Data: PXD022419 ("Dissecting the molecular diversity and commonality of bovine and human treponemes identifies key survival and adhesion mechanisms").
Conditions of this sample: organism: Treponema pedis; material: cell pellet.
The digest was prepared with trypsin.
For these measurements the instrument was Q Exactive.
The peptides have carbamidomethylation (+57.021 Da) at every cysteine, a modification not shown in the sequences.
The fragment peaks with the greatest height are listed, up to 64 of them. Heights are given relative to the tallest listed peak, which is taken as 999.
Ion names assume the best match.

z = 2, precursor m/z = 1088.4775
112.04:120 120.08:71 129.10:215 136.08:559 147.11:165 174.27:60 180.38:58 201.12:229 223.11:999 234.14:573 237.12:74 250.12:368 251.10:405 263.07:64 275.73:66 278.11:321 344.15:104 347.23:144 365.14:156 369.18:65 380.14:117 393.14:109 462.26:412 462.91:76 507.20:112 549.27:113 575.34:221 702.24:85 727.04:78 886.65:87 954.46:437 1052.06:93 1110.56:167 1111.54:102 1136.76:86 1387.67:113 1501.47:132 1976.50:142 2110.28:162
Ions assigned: 120.08 (immonium F), 129.10 (y1-H2O), 136.08 (immonium Y), 147.11 (y1), 201.12 (int(VT)), 223.11 (a2), 234.14 (y2), 250.12 (int(YN-CO)), 251.10 (b2), 263.07 (int(DM[+15.9949])), 278.11 (int(YN)), 344.15 (int(DID)), 347.23 (y3), 365.14 (b3), 380.14 (int(TYD)), 393.14 (int(NYD)), 462.26 (y4), 507.20 (int(YDID)), 575.34 (y5), 954.46 (y8), 1110.56 (y10)
Interpretation: SYNYDM[+15.9949]FEGVTYDIDISK
How sure: 0.99
Mods: oxidation on M6 | Chemical formula: C97H138N20O35S | Theoretical neutral mass: 2174.9354 Da | Precursor error: +2.3 ppm | Share of listed intensity explained: 78% | Bond coverage: 9 of 17 | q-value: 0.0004 | Neutral mass: 2174.940 Da | Order not shown by the fragments: S1-Y2, Y4-E8, G9-V10, T11-D13